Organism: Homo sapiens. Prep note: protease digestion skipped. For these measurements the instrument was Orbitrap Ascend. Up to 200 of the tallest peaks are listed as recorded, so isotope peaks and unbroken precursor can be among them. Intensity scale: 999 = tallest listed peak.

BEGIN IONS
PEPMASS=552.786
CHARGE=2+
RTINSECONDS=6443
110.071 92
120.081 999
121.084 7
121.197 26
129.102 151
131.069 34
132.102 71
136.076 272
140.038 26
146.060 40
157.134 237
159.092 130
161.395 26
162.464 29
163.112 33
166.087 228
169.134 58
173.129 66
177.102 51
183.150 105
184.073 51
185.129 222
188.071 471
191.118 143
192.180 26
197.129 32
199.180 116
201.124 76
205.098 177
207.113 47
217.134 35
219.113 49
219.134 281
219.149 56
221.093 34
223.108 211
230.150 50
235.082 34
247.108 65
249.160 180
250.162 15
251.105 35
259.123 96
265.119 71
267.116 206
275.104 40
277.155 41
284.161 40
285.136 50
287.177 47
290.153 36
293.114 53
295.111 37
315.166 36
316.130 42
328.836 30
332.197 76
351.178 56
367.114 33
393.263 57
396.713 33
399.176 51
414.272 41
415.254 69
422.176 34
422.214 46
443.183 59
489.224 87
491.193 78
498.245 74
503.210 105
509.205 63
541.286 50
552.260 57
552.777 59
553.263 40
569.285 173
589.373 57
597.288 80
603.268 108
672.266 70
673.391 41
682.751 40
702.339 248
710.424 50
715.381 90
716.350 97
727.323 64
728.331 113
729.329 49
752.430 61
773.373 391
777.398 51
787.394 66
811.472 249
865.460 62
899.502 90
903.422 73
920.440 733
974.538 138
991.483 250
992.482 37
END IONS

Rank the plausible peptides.
IAFAVNHFW
Confidence in the match: firm

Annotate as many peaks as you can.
[(110.071, "imm(H)"), (120.081, "imm(F)"), (121.084, "imm(F) isotope"), (157.134, "a2+"), (159.092, "imm(W)"), (185.129, "b2+"), (205.098, "y1+"), (290.153, "int. AFA"), (332.197, "b3+"), (351.178, "int. VNH"), (399.176, "int. NHF"), (422.214, "int. AVNH"), (489.224, "y3+"), (498.245, "int. VNHF"), (603.268, "y4+"), (702.339, "y5+"), (773.373, "y6+"), (903.422, "y7-NH3+"), (920.440, "y7+"), (991.483, "y8+"), (992.482, "y8+ isotope")]

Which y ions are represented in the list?
y1, y3, y4, y5, y6, y7 and y8.

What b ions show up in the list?
b2 and b3.

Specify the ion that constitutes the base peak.
m/z: 120.081 | Ion: imm(F) | Description: the immonium ion of phenylalanine